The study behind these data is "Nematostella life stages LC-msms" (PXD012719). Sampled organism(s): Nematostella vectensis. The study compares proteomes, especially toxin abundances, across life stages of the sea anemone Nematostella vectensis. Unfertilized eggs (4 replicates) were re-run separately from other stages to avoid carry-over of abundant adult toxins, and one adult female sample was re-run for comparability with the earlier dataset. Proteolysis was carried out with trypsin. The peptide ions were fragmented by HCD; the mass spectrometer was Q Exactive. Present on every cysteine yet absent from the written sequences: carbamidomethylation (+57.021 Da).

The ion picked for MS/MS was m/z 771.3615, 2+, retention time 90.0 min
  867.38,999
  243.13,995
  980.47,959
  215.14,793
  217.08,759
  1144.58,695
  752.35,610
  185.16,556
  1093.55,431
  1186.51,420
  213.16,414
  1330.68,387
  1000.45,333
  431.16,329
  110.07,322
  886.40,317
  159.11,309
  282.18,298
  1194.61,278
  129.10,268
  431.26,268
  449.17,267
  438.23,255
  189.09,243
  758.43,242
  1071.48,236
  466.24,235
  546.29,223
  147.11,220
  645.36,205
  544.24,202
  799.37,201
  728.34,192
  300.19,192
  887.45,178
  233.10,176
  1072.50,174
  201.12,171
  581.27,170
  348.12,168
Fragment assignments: 215.14: a2, 243.13: b2, 466.24: y3, 581.27: y4, 728.34: y5, 799.37: y6, 886.40: y7, 1000.45: y8, 1071.48: y9, 1186.51: y10
Top hit: LEIDANSAFDQYR (prob. 90%)
PTMs: none; Chemical formula: C67H100N18O24; Explained intensity: 26%; Bond coverage: 9 of 12; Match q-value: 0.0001; Precursor neutral mass: 1540.708 Da